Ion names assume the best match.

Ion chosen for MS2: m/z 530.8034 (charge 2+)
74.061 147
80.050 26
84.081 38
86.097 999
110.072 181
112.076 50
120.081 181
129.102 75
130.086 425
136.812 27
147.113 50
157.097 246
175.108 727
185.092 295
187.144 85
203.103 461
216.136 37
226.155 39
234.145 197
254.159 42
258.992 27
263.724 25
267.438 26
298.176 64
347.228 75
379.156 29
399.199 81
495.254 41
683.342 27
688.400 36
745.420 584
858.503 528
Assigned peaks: a1 (74.061), imm(K-NH3) (84.081), imm(L/I) (86.097), y1-H2O (129.102), y1-NH3 (130.086), y1 (147.113), a2 (175.108), b2-H2O (185.092), b2 (203.103), y2-H2O (216.136), y2 (234.145), b3-H2O (298.176), y3 (347.228), internal-LGNN (399.199), y6 (688.400), y7 (745.420), y8 (858.503)
Ranking:
  TTLGNNLLSK (0.99)
Elemental formula: C45H81N13O16 | Calculated monoisotopic mass: 1059.5924 Da | Precursor mass error: -0.2 ppm | Matched intensity: 82% | Source protein: Adenylyl-sulfate kinase (cysC, A0A060HMS6) | Protein positions: 24-33 | Protein's organism: Nitrososphaera viennensis | Measured neutral mass: 1059.592 Da

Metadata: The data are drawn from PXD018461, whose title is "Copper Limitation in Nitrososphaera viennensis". Species sampled: Nitrososphaera viennensis EN76. Experimental condition: strain: EN76; material: cells; treatment: copper limitation (TETA chelator); time: 13 days; extract: TRIzol protein extract. Digested with trypsin. Instrument used: Q Exactive Plus. Charge deconvolution was applied to those fragments whose charge was readable.